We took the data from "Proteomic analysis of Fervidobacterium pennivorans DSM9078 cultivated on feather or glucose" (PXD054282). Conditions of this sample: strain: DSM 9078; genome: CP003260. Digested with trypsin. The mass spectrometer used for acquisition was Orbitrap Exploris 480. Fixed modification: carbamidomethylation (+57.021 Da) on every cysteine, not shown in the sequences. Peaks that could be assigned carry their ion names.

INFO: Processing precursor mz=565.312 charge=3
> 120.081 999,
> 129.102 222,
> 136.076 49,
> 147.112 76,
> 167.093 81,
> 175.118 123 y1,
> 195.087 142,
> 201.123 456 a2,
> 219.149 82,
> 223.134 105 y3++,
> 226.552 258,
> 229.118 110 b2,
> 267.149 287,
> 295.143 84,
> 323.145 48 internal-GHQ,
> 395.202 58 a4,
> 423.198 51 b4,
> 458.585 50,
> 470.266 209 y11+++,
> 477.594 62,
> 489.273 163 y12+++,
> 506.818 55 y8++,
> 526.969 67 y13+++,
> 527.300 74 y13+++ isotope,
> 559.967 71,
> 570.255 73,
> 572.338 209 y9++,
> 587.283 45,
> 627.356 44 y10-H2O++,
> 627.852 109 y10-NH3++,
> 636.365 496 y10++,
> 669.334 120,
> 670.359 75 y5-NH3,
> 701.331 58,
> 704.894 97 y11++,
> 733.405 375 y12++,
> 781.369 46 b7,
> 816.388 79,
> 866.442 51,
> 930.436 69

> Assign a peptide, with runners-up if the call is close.
1. DLGHQMVLILENRR | 0.99